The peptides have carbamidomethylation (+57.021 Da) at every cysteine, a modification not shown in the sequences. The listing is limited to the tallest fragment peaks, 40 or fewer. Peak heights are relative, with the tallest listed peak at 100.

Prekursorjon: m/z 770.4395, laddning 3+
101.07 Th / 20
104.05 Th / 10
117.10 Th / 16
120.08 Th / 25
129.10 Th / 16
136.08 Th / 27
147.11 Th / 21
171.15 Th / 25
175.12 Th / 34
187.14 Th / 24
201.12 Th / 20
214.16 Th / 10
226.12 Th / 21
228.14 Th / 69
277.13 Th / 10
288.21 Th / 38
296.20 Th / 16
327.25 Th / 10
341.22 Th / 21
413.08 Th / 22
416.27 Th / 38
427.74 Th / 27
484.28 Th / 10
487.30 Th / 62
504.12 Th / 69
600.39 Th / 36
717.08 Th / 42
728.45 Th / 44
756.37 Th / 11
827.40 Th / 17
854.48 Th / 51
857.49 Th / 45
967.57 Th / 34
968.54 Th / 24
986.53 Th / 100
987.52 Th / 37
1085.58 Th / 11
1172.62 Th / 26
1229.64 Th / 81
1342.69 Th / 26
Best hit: VQLSQIQGLIGSVEEQLAQLR (0.99)
Mods: none | Chemical formula: C100H173N29O33 | Mass error: +9.4 ppm | Organism: Homo sapiens
Interpreted peaks: y1 175.12 | y2 288.21 | y3 416.27 | y4 487.30 | y5 600.39 | y6 728.45 | y7 857.49 | y8 986.53 | y10 1172.62 | y11 1229.64 | b2 228.14 | b3 341.22 | b8 854.48 | b9 967.57 | int. LS 201.12 | immonium Q 101.07

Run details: The sample analysed here came from Homo sapiens. Sample details: material: cell line; clinical group: cervical cancer; strain: ME180. Frag. method: HCD.